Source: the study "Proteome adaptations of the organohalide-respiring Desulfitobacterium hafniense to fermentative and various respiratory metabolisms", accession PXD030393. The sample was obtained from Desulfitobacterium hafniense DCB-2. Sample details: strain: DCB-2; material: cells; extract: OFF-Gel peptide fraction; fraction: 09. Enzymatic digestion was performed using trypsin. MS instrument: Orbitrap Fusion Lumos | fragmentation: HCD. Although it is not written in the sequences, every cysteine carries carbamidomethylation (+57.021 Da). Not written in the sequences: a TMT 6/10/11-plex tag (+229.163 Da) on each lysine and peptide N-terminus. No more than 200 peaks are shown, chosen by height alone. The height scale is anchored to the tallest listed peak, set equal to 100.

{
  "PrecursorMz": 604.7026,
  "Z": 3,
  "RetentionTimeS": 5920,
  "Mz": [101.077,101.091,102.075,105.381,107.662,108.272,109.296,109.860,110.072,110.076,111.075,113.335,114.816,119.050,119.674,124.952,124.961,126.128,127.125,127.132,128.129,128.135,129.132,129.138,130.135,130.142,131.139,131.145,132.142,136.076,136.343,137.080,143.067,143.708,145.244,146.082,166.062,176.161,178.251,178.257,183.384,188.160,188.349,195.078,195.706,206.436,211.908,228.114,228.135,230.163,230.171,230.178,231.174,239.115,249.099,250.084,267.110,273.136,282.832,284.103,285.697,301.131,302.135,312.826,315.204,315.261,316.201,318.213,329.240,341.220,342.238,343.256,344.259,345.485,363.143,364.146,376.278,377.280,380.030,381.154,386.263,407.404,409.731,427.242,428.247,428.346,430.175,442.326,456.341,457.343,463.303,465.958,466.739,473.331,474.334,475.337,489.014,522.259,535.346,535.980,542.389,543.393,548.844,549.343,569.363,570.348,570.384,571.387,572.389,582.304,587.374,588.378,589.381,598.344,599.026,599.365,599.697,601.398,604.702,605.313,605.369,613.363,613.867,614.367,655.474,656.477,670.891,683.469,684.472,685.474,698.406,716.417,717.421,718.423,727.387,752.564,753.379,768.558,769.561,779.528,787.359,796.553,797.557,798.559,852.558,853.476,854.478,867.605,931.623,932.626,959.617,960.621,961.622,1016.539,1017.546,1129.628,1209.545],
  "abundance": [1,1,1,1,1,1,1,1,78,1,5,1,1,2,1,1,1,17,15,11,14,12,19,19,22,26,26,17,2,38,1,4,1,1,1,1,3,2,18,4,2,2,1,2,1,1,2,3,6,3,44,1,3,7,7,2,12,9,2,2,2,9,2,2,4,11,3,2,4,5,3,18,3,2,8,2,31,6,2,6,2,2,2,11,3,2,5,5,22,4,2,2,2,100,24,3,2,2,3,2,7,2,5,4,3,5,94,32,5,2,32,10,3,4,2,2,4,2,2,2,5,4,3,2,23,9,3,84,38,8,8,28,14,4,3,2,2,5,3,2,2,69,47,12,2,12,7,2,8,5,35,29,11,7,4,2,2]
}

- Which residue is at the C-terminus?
  Lysine (K)

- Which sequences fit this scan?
  ILNILYHENPK - confident

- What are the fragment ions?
  473.33 y_2; 570.38 b_3; 683.47 b_4; 110.07 imm. H; 796.55 b_5; 797.56 b_5 isotope; 230.17 tag ion; 136.08 imm. Y; 684.47 b_4 isotope; 959.62 b_6; 571.39 b_3 isotope; 587.37 y_3; 376.28 y_1; 960.62 b_6 isotope; 716.42 y_4; 130.14 tag reporter; 131.14 tag reporter; 474.33 y_2 isotope; 655.47 a_4; 130.14 tag reporter; 456.34 b_2; 129.13 tag reporter; 129.14 tag reporter; 343.26 b_1; 126.13 tag reporter; 131.15 tag reporter; 127.13 tag reporter; 717.42 y_4 isotope; 128.13 tag reporter; 853.48 y_5; 798.56 b_5 2nd isotope; 128.14 tag reporter; 267.11 internal HE; 127.13 tag reporter; 961.62 b_6 2nd isotope; 427.24 y_5++; 315.26 a_1; 588.38 y_3 isotope; 301.13 internal YH; 656.48 a_4 isotope; 273.14 internal YH-CO; 931.62 a_6; 363.14 internal HEN-H2O; 685.47 b_4 2nd isotope; 698.41 y_4-H2O; 854.48 y_5 isotope; 1016.54 y_6; 239.12 internal HE-CO; 249.10 internal HE-H2O; 542.39 a_3; 381.15 internal HEN; 228.14 internal LN; 377.28 y_1 isotope; 570.35 y_3-NH3; 341.22 internal LNI; 768.56 a_5; 111.08 imm. H isotope; 572.39 b_3 2nd isotope; 548.84 b_7++; 932.63 a_6 isotope; 430.18 internal YHE; 1017.55 y_6 isotope; 457.34 b_2 isotope; 718.42 y_4 2nd isotope; 137.08 imm. Y isotope; 599.70 parent-NH3+++ 2nd isotope; 549.34 b_7++ isotope; 613.36 b_8++; 475.34 y_2 2nd isotope; 231.17 tag ion isotope; 344.26 b_1 isotope; 613.87 b_8++ isotope; 569.36 y_3-H2O; 769.56 a_5 isotope; 589.38 y_3 2nd isotope; 599.03 parent-NH3+++; 364.15 internal HEN-H2O isotope; 543.39 a_3 isotope; 1129.63 y_7; 779.53 b_5-NH3; 604.70 parent+++; 614.37 b_8++ 2nd isotope; 302.14 internal YH isotope; 599.37 parent-NH3+++ isotope; 428.35 a_2; 132.14 tag reporter isotope

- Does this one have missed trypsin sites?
  Count: 0.

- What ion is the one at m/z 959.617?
  The peak at m/z 959.617 is b_6: the first 6 residues (ILNILY), charge 1+.

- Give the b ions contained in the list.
  b1, b2, b3, b4, b5, b6, b7 and b8.